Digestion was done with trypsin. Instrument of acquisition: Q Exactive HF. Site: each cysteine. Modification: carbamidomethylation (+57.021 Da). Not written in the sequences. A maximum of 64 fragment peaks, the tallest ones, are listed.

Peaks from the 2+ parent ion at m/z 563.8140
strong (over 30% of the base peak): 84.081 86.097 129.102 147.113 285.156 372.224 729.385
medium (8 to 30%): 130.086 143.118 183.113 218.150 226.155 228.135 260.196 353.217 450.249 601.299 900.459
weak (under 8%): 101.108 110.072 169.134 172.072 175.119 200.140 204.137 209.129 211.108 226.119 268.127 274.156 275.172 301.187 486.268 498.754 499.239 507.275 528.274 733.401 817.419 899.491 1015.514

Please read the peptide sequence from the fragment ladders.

The precursor, m/z 563.8140 with charge state 2+, has neutral mass 1125.613 Da.

The y ladder begins at 19.018 (water plus a proton) and is read from the C-terminus:
y1 147.113: +128.095 = K
y2 218.150: +71.037 = A
y3 275.172: +57.022 = G
y4 372.224: +97.052 = P
y5 486.268: +114.044 = N
y6 601.299: +115.031 = D
y7 729.385: +128.086 = K
y9 899.491: +170.106 = possibly A + V, or G + L/I
From the final y ion to the full peptide (MH+): 227.13 = possibly A + R, or L/I + N, or Q + V

b ladder, starting at 1.007 for a proton, read from the N-terminus:
b2 228.135: +227.128 = possibly A + R, or L/I + N, or Q + V
b3 285.156: +57.021 = G

The complement of y 729.385 lies 113.09 from b 285.156: L/I

Together the steps give <gap 227.128>GLKDNPGAK, with each open stretch written as its mass. L is written for L/I.

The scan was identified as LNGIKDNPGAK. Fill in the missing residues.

- LN: calculated 227.127, observed 227.128
The whole peptide comes to 1125.614 Da, against 1125.613 measured.

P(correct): 99%
Marked peaks: 147.113 y1 +K; 218.150 y2 +A; 275.172 y3 +G; 372.224 y4 +P; 486.268 y5 +N; 601.299 y6 +D; 729.385 y7 +K; 899.491 y9 +GI; 450.249 y9 2+; 507.275 y10 2+ +N; 228.135 b2 +LN; 285.156 b3 +G; 129.102 y1-H2O; 130.086 y1-NH3; 498.754 y10-NH3 2+; 211.108 b2-NH3; 268.127 b3-NH3; 200.140 a2; 172.072 internal NG; 226.119 internal PGA; 84.081 imm(K-NH3); 86.097 imm(L/I); 101.108 imm(K)